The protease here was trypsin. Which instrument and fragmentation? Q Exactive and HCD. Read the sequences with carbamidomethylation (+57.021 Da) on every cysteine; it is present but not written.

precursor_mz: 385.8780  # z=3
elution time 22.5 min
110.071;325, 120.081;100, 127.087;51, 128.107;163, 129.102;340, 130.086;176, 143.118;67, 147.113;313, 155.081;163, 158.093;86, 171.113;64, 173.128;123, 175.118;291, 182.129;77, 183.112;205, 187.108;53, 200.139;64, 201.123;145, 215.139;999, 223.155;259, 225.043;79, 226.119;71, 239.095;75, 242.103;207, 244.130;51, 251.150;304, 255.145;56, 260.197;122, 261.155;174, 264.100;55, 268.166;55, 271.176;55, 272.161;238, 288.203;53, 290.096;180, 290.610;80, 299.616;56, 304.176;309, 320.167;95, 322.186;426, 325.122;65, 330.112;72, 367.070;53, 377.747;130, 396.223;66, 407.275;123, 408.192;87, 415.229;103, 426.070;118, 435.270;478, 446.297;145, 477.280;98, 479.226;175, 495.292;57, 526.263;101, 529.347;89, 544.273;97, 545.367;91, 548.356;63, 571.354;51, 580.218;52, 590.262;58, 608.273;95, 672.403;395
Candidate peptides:
- HIALLEAM[Oxidation]NK (confident)
Modified residues: oxidation on M8
Formula: C50H86N14O15S
Bonds covered: 8 of 9
Precursor neutral mass: 1154.612 Da
Assigned peaks: 147.113: y1, 261.155: y2, 408.192: y3, 479.226: y4, 608.273: y5, 251.150: b2, 322.186: b3, 435.270: b4, 548.356: b5, 129.102: y1-H2O, 130.086: y1-NH3, 244.130: y2-NH3, 415.229: y4-CH4SO, 544.273: y5-CH4SO, 590.262: y5-H2O, 304.176: b3-H2O, 223.155: a2, 407.275: a4, 110.071: imm. H